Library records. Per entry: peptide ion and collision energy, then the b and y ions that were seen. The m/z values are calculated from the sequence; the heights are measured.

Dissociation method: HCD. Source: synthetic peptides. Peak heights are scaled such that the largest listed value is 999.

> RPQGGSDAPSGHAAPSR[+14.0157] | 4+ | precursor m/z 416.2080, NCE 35
187.1133 60 y(3)++
189.1346 180 y(1)+
191.6135 70 b(3)++
254.1611 689 b(2)+
276.1666 40 y(2)+
298.4911 80 y(9)+++
326.6799 390 y(6)++
349.6645 10 b(7)++
355.1906 200 y(7)++
373.2194 549 y(3)+
382.2197 170 b(3)+
398.7067 380 y(8)++
439.2412 140 b(4)+
444.2565 589 y(4)+
447.2330 609 y(9)++
482.7516 120 y(10)++
496.2627 200 b(5)+
515.2936 979 y(5)+
540.2651 30 y(11)++
583.2947 100 b(6)+
652.3525 130 y(6)+
698.3217 999 b(7)+
709.3740 140 y(7)+
769.3588 50 b(8)+
796.4060 220 y(8)+
893.4588 60 y(9)+

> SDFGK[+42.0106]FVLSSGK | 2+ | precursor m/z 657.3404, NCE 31
147.1128 50 y(1)+
203.0663 190 b(2)+
204.1343 120 y(2)+
291.1663 250 y(3)+
350.1347 80 b(3)+
378.1983 579 y(4)+
407.1561 40 b(4)+
454.2660 100 y(8)++
482.7767 20 y(9)++
491.2824 470 y(5)+
556.3110 200 y(10)++
577.2617 110 b(5)+
590.3508 410 y(6)+
724.3301 50 b(6)+
737.4192 999 y(7)+
823.3985 30 b(7)+
907.5247 230 y(8)+
964.5462 719 y(9)+
1111.6146 170 y(10)+

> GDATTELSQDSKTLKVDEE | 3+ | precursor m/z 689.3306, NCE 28
148.0604 90 y(1)+
173.0557 170 b(2)+
244.0928 230 b(3)+
277.1030 50 y(2)+
345.1405 190 b(4)+
392.1300 50 y(3)+
446.1881 30 b(5)+
481.2637 20 y(8)++
491.1984 50 y(4)+
524.7797 110 y(9)++
575.2308 30 b(6)+
582.2932 50 y(10)++
619.2933 110 y(5)+
646.3224 80 y(11)++
689.8384 470 y(12)++
732.3774 50 y(6)+
746.3805 500 y(13)++
775.3469 10 b(8)+
788.3967 30 b(15)++
810.9018 539 y(14)++
833.4251 120 y(7)+
861.4256 999 y(15)++
895.4443 20 b(17)++
911.9495 450 y(16)++
947.4680 160 y(17)++
961.5201 30 y(8)+
1048.5521 60 y(9)+
1163.5790 50 y(10)+
1291.6376 10 y(11)+
1378.6697 40 y(12)+
1491.7537 10 y(13)+

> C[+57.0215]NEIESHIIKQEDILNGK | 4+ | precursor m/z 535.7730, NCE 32
147.1128 644 y(1)+
204.1343 483 y(2)+
275.0808 516 b(2)+
318.1772 774 y(3)+
404.1234 354 b(3)+
431.2613 999 y(4)+
458.7404 129 y(8)++
469.9367 387 y(12)+++
498.9473 741 y(13)+++
517.2075 226 b(4)+
522.7878 516 y(9)++
541.9615 741 y(14)+++
544.3453 612 y(5)+
579.3299 644 y(10)++
579.6562 580 y(15)+++
622.6704 161 y(16)+++
635.8719 483 y(11)++
659.3723 709 y(6)+
660.6848 129 y(17)+++
704.4014 322 y(12)++
747.9174 483 y(13)++
788.4149 612 y(7)+
812.4387 677 y(14)++
868.9807 451 y(15)++
916.4734 419 y(8)+
1044.5684 161 y(9)+

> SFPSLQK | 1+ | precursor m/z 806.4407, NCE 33
147.1128 40 y(1)+
235.1077 80 b(2)+
275.1714 200 y(2)+
332.1605 30 b(3)+
388.2554 180 y(3)+
419.1925 60 b(4)+
475.2875 80 y(4)+
532.2766 40 b(5)+
572.3402 999 y(5)+
660.3351 30 b(6)+
719.4086 40 y(6)+

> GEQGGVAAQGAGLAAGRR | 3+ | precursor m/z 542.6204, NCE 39
175.1190 160 y(1)+
187.0713 190 b(2)+
315.1299 30 b(3)+
350.7143 30 y(7)++
372.1514 10 b(4)+
386.2328 30 y(8)++
388.2415 10 y(3)+
414.7436 130 y(9)++
459.2786 30 y(4)+
478.7729 160 y(10)++
514.2914 420 y(11)++
530.3157 50 y(5)+
549.8100 739 y(12)++
599.3442 140 y(13)++
627.8549 320 y(14)++
656.3657 999 y(15)++
700.4213 40 y(7)+
720.3950 260 y(16)++
771.4584 20 y(8)+
828.4799 90 y(9)+
956.5385 20 y(10)+
1027.5756 30 y(11)+
1098.6127 30 y(12)+

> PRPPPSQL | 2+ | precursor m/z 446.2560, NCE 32
132.1019 170 y(1)+
224.6370 190 b(4)++
254.1611 999 b(2)+
260.1605 30 y(2)+
273.1634 70 b(5)++
316.6794 60 b(6)++
351.2139 150 b(3)+
380.7086 40 b(7)++
444.2453 50 y(4)+
448.2667 30 b(4)+
541.2980 210 y(5)+
632.3515 270 b(6)+
638.3508 250 y(6)+
760.4100 180 b(7)+

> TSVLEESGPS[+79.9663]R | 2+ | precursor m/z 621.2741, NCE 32
175.1190 979 y(1)+
189.0870 999 b(2)+
288.1554 809 b(3)+
401.2395 240 b(4)+
477.7000 210 y(8)++
496.1915 440 y(4)+
527.2343 999 y(9)++
583.2236 569 y(5)+
712.2662 300 y(6)+
841.3088 549 y(7)+
954.3928 949 y(8)+
1053.4612 230 y(9)+

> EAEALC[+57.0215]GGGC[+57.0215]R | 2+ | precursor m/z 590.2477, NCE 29
175.1190 30 y(1)+
201.0870 250 b(2)+
330.1296 130 b(3)+
333.6259 80 y(6)++
390.1680 60 y(7)++
392.1711 40 y(3)+
401.1667 90 b(4)+
449.1925 90 y(4)+
506.2140 529 y(5)+
514.2507 30 b(5)+
666.2446 999 y(6)+
779.3287 420 y(7)+
850.3658 310 y(8)+
979.4084 130 y(9)+

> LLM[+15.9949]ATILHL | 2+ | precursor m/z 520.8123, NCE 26
132.1019 40 y(1)+
227.1754 370 b(2)+
269.1608 180 y(2)+
374.2108 150 b(3)+
382.2449 80 y(3)+
407.7282 340 y(7)++
445.2479 50 b(4)+
455.2650 80 b(8)++
464.2702 450 y(8)++
495.3289 80 y(4)+
546.2956 40 b(5)+
596.3766 150 y(5)+
667.4138 450 y(6)+
814.4492 999 y(7)+
927.5332 80 y(8)+

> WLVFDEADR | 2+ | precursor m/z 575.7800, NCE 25
175.1190 40 y(1)+
290.1459 20 y(2)+
300.1707 709 b(2)+
361.1830 50 y(3)+
399.2391 150 b(3)+
426.1983 30 y(7)++
490.2256 90 y(4)+
605.2526 150 y(5)+
752.3210 579 y(6)+
851.3893 999 y(7)+
964.4734 150 y(8)+

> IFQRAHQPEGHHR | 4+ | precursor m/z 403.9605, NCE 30
156.5926 40 y(2)++
175.1190 320 y(1)+
225.1220 60 y(3)++
253.6328 90 y(4)++
261.1598 30 b(2)+
312.1779 200 y(2)+
366.6805 599 y(6)++
377.2114 30 b(6)++
441.2407 60 b(7)++
449.2368 60 y(3)+
451.5608 150 y(11)+++
500.5836 430 y(12)+++
506.2582 380 y(4)+
545.3195 20 b(4)+
582.7991 20 b(10)++
612.8083 40 y(10)++
616.3566 30 b(5)+
635.3008 200 y(5)+
676.8376 50 y(11)++
732.3536 999 y(6)+
753.4155 100 b(6)+
860.4122 30 y(7)+
881.4741 30 b(7)+